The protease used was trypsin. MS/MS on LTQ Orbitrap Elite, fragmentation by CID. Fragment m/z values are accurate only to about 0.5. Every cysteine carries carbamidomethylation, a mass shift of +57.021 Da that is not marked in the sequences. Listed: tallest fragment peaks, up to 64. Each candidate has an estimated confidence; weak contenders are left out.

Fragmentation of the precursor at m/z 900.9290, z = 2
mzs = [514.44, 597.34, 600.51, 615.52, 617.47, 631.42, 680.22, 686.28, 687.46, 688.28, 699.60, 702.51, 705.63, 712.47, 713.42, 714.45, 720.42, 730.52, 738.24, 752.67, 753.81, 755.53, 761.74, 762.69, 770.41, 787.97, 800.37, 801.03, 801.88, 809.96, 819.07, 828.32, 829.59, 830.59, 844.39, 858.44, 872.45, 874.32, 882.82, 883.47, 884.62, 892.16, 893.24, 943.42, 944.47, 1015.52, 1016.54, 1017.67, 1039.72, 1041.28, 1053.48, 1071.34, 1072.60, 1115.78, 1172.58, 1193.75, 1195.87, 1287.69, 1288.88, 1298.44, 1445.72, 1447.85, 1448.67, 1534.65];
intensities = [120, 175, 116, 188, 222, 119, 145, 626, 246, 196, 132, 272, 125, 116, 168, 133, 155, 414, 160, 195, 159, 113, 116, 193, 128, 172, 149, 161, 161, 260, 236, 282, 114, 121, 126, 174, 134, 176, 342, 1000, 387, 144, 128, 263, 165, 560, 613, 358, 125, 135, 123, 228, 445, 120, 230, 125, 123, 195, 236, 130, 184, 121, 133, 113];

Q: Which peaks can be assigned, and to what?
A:
514.44,y4
828.32,y7 +KAD
943.42,y8 +D
1071.34,y9 +Q
1298.44,y11 +NI
1445.72,y12 +F
787.97,y13^2+ +E
844.39,y14^2+ +I
617.47,b5
730.52,b6 +I
858.44,b7 +Q
1172.58,b10 +DKA
1287.69,b11 +D
1447.85,b12 +C
1534.65,b13 +S
1053.48,y9-H2O
712.47,b6-H2O
713.42,b6-NH3
702.51,a6
892.16,p-H2O^2+
944.47,y8 isotope
1448.67,b12 isotope

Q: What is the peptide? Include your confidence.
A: IIEFNIQDKADCSTF
Confidence: 99%
Not ruled out: none

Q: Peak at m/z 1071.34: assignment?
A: Ion: y9. m/z: 1071.34. Corresponds to the last 9 residues (QDKADCSTF), charge 1+.